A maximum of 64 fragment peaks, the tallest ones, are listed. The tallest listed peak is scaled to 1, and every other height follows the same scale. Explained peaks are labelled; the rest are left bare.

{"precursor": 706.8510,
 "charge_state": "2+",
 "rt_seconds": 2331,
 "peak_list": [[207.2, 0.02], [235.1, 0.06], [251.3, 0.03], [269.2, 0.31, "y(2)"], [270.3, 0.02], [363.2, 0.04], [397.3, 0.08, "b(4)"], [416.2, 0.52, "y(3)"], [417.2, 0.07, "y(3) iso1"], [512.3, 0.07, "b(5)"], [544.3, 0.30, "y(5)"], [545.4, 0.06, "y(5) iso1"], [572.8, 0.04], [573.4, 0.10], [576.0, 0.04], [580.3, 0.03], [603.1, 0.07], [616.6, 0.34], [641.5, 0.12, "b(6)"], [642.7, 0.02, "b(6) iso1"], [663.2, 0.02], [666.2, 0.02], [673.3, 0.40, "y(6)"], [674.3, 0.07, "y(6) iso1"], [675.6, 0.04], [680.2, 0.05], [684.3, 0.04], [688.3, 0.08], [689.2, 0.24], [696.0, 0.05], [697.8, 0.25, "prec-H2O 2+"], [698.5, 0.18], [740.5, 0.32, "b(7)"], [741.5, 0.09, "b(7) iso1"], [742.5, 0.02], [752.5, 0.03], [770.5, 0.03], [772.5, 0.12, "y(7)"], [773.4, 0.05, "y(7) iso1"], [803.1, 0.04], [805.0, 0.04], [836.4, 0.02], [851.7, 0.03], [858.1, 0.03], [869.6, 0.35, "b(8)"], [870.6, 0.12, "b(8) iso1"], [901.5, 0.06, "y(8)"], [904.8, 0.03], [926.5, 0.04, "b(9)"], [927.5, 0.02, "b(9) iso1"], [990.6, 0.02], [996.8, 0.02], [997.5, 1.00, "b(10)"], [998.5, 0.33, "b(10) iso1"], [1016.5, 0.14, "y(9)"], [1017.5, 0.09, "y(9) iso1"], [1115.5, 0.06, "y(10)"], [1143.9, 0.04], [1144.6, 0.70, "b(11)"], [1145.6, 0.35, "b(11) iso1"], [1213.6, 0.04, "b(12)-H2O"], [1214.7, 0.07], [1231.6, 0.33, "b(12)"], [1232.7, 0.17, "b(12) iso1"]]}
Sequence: IALVDEVEGAFSY (confidence 99%)
Mods: none; Chemical formula: C65H97N13O22; Mass error: +0.2 ppm; Cleavages seen: 10 of 12; Species: Eubacterium limosum; Order not shown by the fragments: I1-L3

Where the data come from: Sample species: Eubacterium limosum. The sample: strain: ATCC 8486; genome: CP019962.1; material: cells; treatment: gamma-butyrobetaine as growth substrate; dose: 50 mM; medium: defined anaerobic low salt medium. The proteins underwent trypsin digestion. The spectra were recorded on Orbitrap Fusion. Fragment m/z values are accurate only to about 0.5.